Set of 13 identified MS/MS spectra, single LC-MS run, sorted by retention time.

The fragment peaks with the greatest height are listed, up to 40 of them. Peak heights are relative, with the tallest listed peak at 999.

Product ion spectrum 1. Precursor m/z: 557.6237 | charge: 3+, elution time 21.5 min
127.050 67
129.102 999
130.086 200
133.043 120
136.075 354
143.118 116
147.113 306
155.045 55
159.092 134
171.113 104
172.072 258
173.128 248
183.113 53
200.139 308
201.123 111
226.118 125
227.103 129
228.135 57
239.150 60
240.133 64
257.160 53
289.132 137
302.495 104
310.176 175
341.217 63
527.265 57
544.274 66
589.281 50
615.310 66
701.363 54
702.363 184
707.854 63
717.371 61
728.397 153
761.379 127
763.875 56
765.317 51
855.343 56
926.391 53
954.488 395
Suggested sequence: KQTAC[Carbamidomethyl]KPEIAYAYK, probability 0.99
Theoretical neutral mass: 1669.8498 Da
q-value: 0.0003
Peak assignments: 147.113 (y(1)); 310.176 (y(2)); 544.274 (y(4)); 615.310 (y(5)); 728.397 (y(6)); 954.488 (y(8)); 707.854 (y(12) 2+); 257.160 (b(2)); 589.281 (b(5)); 717.371 (b(6)); 129.102 (y(1)-H2O); 130.086 (y(1)-NH3); 239.150 (b(2)-H2O); 240.133 (b(2)-NH3); 133.043 (immonium C(cam)); 136.075 (immonium Y)

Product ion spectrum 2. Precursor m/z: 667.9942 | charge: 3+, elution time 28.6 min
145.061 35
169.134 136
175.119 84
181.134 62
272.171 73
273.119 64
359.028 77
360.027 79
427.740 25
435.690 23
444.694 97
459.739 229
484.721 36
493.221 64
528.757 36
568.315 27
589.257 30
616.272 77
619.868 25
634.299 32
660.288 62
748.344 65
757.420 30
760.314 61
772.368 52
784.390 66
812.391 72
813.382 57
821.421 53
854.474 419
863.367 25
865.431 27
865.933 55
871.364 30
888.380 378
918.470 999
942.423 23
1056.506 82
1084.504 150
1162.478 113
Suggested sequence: SGQSEDRQPVPGQQM[Oxidation]TLK, probability 0.90
Theoretical neutral mass: 2000.9586 Da
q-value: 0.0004
Peak assignments: 821.421 (y(7)); 918.470 (y(8)); 459.739 (y(8) 2+); 865.431 (y(15) 2+); 145.061 (b(2)); 273.119 (b(3)); 760.314 (b(7)); 888.380 (b(8)); 444.694 (b(8) 2+); 493.221 (b(9) 2+); 1084.504 (b(10)); 757.420 (y(7)-CH4SO); 854.474 (y(8)-CH4SO); 427.740 (y(8)-CH4SO 2+); 435.690 (b(8)-H2O 2+); 1056.506 (a(10)); 865.933 (y(15) 2+ 13C)

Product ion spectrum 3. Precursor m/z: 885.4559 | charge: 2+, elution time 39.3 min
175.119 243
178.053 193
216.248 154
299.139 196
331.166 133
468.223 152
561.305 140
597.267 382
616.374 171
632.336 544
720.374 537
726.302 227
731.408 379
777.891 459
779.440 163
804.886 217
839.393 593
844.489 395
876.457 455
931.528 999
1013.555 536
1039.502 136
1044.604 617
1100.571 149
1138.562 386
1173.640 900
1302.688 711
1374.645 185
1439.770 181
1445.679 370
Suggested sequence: SKDHEELSLVASEAVR, probability 0.99
Theoretical neutral mass: 1768.8955 Da
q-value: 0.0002
Peak assignments: 175.119 (y(1)); 561.305 (y(5)); 632.336 (y(6)); 731.408 (y(7)); 844.489 (y(8)); 931.528 (y(9)); 1044.604 (y(10)); 1173.640 (y(11)); 1302.688 (y(12)); 1439.770 (y(13)); 720.374 (y(13) 2+); 777.891 (y(14) 2+); 331.166 (b(3)); 468.223 (b(4)); 597.267 (b(5)); 726.302 (b(6)); 839.393 (b(7)); 1039.502 (b(9)); 1138.562 (b(10)); 876.457 (precursor-H2O 2+)

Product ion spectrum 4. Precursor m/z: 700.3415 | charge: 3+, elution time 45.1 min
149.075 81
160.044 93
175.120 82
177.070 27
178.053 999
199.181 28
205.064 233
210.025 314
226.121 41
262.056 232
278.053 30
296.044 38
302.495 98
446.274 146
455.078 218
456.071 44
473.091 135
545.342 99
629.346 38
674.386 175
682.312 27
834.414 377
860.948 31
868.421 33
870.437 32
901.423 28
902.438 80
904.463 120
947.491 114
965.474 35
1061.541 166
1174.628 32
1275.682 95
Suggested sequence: M[Oxidation]GSSTSEKTLNIC[Carbamidomethyl]EVGTIR, probability 0.99
Theoretical neutral mass: 2098.0035 Da
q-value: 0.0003
Peak assignments: 175.120 (y(1)); 446.274 (y(4)); 545.342 (y(5)); 674.386 (y(6)); 834.414 (y(7)); 947.491 (y(8)); 1061.541 (y(9)); 1174.628 (y(10)); 1275.682 (y(11)); 860.948 (y(15) 2+); 904.463 (y(16) 2+); 205.064 (b(2)); 629.346 (y(11)-H2O 2+); 177.070 (a(2))

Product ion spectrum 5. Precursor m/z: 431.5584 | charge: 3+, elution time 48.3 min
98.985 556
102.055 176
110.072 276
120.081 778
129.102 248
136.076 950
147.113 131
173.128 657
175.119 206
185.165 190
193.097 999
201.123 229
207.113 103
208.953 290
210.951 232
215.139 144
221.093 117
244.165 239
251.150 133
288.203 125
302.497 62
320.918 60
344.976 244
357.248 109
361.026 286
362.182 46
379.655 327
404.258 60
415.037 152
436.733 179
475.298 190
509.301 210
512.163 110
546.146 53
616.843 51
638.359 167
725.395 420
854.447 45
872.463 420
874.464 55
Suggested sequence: GYSIFSYATKR, probability 0.99
Theoretical neutral mass: 1291.6561 Da
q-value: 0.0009
Peak assignments: 175.119 (y(1)); 404.258 (y(3)); 475.298 (y(4)); 638.359 (y(5)); 725.395 (y(6)); 872.463 (y(7)); 436.733 (y(7) 2+); 221.093 (b(2)); 854.447 (y(7)-H2O); 193.097 (a(2)); 173.128 (internal-SI-CO); 201.123 (internal-SI); 120.081 (immonium F); 136.076 (immonium Y)

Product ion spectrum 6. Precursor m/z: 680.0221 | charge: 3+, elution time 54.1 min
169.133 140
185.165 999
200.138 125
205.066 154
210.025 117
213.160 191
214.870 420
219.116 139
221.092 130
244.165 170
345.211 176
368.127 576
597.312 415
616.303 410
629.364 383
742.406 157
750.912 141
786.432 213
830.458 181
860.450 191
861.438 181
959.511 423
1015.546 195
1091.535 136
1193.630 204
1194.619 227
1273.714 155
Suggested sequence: YGM[Oxidation]VAQVTQTLKLEDTPK, probability 0.90
Theoretical neutral mass: 2037.0452 Da
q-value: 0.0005
Peak assignments: 244.165 (y(2)); 345.211 (y(3)); 830.458 (y(7)); 1273.714 (y(11)); 750.912 (y(13) 2+); 786.432 (y(14) 2+); 221.092 (b(2)); 368.127 (b(3)); 742.406 (y(13)-NH3 2+)

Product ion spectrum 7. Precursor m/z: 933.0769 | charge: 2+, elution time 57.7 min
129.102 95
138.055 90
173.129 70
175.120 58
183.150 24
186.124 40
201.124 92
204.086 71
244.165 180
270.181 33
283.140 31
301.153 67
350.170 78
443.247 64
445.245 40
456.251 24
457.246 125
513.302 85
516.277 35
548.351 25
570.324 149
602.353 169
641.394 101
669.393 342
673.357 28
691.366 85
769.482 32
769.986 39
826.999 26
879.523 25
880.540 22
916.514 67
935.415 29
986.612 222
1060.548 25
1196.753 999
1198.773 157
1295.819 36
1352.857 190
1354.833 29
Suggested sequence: LVDGKGVPIPNKVIFIR, probability 0.99
Theoretical neutral mass: 1864.1298 Da
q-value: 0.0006
Peak assignments: 175.120 (y(1)); 548.351 (y(4)); 986.612 (y(8)); 1196.753 (y(10)); 1295.819 (y(11)); 1352.857 (y(12)); 769.482 (y(14) 2+); 826.999 (y(15) 2+); 513.302 (b(5)); 570.324 (b(6)); 669.393 (b(7)); 879.523 (b(9)); 641.394 (a(7)); 186.124 (internal-GK); 301.153 (internal-DGK); 769.986 (y(14) 2+ 13C)

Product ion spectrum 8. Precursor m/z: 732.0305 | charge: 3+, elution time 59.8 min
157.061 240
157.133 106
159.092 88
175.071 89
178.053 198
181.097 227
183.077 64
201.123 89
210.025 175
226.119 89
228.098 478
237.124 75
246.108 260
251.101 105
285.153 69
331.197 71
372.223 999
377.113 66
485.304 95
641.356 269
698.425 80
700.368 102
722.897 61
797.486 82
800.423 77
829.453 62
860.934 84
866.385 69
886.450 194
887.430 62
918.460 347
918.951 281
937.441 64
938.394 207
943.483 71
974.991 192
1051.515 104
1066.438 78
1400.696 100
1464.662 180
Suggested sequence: SSALDM[Oxidation]ENFRTEVNVLPGAK, probability 0.90
Theoretical neutral mass: 2193.0736 Da
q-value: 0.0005
Peak assignments: 372.223 (y(4)); 485.304 (y(5)); 797.486 (y(8)); 722.897 (y(13) 2+); 860.934 (y(15) 2+); 974.991 (y(17) 2+); 175.071 (b(2)); 246.108 (b(3)); 201.123 (y(2)-NH3); 157.061 (b(2)-H2O); 228.098 (b(3)-H2O); 226.119 (internal-PGA)

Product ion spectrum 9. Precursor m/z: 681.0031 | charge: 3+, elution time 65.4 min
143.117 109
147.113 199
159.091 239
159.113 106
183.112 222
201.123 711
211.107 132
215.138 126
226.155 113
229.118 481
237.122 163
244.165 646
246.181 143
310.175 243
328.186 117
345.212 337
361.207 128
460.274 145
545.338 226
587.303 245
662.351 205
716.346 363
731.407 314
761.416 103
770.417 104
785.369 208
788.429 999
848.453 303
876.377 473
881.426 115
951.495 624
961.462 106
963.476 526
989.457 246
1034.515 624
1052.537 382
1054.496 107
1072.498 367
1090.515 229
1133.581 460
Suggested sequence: KTEEVEC[Carbamidomethyl]LTYGWSLTPK, probability 0.99
Theoretical neutral mass: 2039.9874 Da
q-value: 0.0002
Peak assignments: 147.113 (y(1)); 244.165 (y(2)); 345.212 (y(3)); 731.407 (y(6)); 788.429 (y(7)); 951.495 (y(8)); 1052.537 (y(9)); 587.303 (b(5)); 716.346 (b(6)); 876.377 (b(7)); 989.457 (b(8)); 1090.515 (b(9)); 226.155 (y(2)-H2O); 328.186 (y(3)-NH3); 770.417 (y(7)-H2O); 1072.498 (b(9)-H2O); 961.462 (a(8)); 183.112 (internal-SL-H2O); 201.123 (internal-SL); 211.107 (internal-EV-H2O); 215.138 (internal-LT); 229.118 (internal-EV); 159.091 (immonium W)

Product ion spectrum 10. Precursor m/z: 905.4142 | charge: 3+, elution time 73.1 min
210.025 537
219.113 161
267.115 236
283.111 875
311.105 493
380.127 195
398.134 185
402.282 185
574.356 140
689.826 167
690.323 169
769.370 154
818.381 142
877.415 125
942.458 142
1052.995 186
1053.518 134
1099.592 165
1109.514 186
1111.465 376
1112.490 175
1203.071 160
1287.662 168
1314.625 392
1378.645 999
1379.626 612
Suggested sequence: M[Oxidation]YSVNGYTFGSLPGLSM[Oxidation]C[Carbamidomethyl]AEDRVK, probability 0.90
Theoretical neutral mass: 2713.2186 Da
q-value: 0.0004
Peak assignments: 402.282 (y(3)); 877.415 (y(7)); 1378.645 (y(12)); 689.826 (y(12) 2+); 818.381 (y(15) 2+); 942.458 (y(17) 2+); 1109.514 (y(20) 2+); 311.105 (b(2)); 398.134 (b(3)); 380.127 (b(3)-H2O); 283.111 (a(2)); 690.323 (y(12) 2+ 13C)

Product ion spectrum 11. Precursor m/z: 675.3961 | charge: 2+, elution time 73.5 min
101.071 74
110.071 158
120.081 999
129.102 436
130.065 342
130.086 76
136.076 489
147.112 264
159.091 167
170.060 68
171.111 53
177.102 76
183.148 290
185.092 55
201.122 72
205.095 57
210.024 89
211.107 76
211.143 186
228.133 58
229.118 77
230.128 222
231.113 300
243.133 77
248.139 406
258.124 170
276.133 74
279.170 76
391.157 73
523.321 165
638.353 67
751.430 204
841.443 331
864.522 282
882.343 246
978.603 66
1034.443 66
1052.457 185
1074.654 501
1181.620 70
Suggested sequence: QFPILLDFKTK, probability 0.99
Theoretical neutral mass: 1348.7755 Da
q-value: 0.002
Peak assignments: 147.112 (y(1)); 523.321 (y(4)); 638.353 (y(5)); 751.430 (y(6)); 864.522 (y(7)); 1074.654 (y(9)); 276.133 (b(2)); 129.102 (y(1)-H2O); 130.086 (y(1)-NH3); 258.124 (b(2)-H2O); 101.071 (a(1)); 248.139 (a(2)); 183.148 (internal-PI-CO); 201.122 (internal-LD-CO); 211.143 (internal-PI); 229.118 (internal-LD); 120.081 (immonium F)

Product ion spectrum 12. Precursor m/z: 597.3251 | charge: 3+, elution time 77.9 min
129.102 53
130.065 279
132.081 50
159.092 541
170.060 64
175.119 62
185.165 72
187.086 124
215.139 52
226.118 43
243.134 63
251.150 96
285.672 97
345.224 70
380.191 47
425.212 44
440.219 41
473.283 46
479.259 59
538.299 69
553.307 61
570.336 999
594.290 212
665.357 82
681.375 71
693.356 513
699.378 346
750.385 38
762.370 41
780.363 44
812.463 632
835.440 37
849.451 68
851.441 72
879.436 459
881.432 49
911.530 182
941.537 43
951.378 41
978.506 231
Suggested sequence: HLEVDVWVIEPQGLR, probability 0.99
Theoretical neutral mass: 1788.9523 Da
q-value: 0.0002
Peak assignments: 175.119 (y(1)); 345.224 (y(3)); 473.283 (y(4)); 570.336 (y(5)); 285.672 (y(5) 2+); 699.378 (y(6)); 812.463 (y(7)); 911.530 (y(8)); 251.150 (b(2)); 380.191 (b(3)); 479.259 (b(4)); 594.290 (b(5)); 693.356 (b(6)); 879.436 (b(7)); 440.219 (b(7) 2+); 978.506 (b(8)); 553.307 (y(5)-NH3); 681.375 (y(6)-H2O); 665.357 (a(6)); 851.441 (a(7)); 215.139 (internal-LE-CO); 226.118 (internal-PQ); 243.134 (internal-LE); 159.092 (immonium W)

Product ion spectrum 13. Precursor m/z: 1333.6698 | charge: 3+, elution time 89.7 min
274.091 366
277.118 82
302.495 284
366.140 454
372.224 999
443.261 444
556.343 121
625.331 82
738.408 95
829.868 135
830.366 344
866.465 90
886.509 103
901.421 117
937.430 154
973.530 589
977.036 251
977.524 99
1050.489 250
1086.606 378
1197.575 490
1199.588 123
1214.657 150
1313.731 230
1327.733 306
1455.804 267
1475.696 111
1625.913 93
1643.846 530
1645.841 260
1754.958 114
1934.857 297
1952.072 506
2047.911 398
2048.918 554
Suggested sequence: NDFFLHYIFM[Oxidation]ENAFELPTGAGLQLQISSSGVIAPGAK, probability 0.90
Theoretical neutral mass: 3997.9924 Da
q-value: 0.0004
Peak assignments: 372.224 (y(4)); 443.261 (y(5)); 556.343 (y(6)); 886.509 (y(10)); 973.530 (y(11)); 1086.606 (y(12)); 1214.657 (y(13)); 1327.733 (y(14)); 1455.804 (y(15)); 1625.913 (y(17)); 1952.072 (y(21)); 937.430 (b(7)); 1050.489 (b(8)); 1197.575 (b(9)); 829.868 (b(13) 2+); 1934.857 (b(15)); 2047.911 (b(16)); 277.118 (internal-FE); 2048.918 (b(16) 13C)

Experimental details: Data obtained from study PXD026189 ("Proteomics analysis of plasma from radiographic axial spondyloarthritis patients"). Sample source (organism): Homo sapiens. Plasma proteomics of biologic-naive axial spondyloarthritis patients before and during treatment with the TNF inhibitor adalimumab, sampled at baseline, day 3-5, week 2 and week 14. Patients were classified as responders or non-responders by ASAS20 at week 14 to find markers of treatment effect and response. Plasma depleted of six abundant proteins (Hu6 affinity cartridge), short SDS-PAGE migration, single band excised, trypsin digestion, label-free LC-MS/MS on Q Exactive HF. Recorded for this sample: material: depleted plasma; treatment: adalimumab; clinical group: axial spondyloarthritis, responder. Protein digestion was performed with trypsin. The peptides were measured on Q Exactive HF.